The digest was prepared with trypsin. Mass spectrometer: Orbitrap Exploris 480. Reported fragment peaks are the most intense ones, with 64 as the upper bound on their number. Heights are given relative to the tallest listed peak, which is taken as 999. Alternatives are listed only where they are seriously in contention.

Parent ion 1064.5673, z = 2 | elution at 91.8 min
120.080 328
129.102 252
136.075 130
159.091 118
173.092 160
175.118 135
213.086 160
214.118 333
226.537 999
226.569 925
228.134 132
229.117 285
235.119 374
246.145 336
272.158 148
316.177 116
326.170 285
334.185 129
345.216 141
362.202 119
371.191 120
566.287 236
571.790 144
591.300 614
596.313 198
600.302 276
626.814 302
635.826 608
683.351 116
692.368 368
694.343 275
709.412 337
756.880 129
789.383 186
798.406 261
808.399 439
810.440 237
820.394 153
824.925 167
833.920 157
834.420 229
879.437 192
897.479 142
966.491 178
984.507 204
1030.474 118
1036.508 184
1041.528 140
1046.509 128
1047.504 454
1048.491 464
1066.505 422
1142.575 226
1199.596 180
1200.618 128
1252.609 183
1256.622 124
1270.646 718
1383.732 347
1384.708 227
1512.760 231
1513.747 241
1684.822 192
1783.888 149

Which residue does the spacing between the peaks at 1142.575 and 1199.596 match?
gap=57.021; residue=glycine (G); residue mass=57.021

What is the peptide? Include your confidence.
- HPVYVLTSSGTGALETAVVNL (very strong)

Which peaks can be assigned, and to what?
b13 = 1270.646, b12-H2O^2 = 591.300, b13^2 = 635.826, b2 = 235.119, b14^2 = 692.368, b14 = 1383.732, b6 = 709.412, y2 = 246.145, int. VN = 214.118, b13-H2O^2 = 626.814, y2-NH3 = 229.117, b12^2 = 600.302, b16-H2O^2 = 798.406, b7 = 810.440, b15 = 1512.760, b17-H2O^2 isotope = 834.420, b11 = 1142.575, b9 = 984.507, b5 = 596.313, b17 = 1684.822, b13-H2O = 1252.609, b12 = 1199.596, b9-H2O = 966.491, int. TA = 173.092, b17-H2O^2 = 833.920, b18 = 1783.888, int. TAV = 272.158, b11^2 = 571.790, b8 = 897.479, y3 = 345.216, b10 = 1041.528, y2-H2O = 228.134, imm(Y) = 136.075, b15^2 = 756.880, b3 = 334.185, int. GALE = 371.191, int. VYV = 362.202, b3-H2O = 316.177, b14-H2O^2 = 683.351

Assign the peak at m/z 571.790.
mz=571.790; ion=b11^2; description=the first 11 residues (HPVYVLTSSGT), charge 2+

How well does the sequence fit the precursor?
The mass error is -0.5 ppm, as the calculated m/z is 1064.5679.

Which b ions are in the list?
b2, b3, b5, b6, b7, b8, b9, b10, b11, b12, b13, b14, b15, b17 and b18.

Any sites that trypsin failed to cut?
No.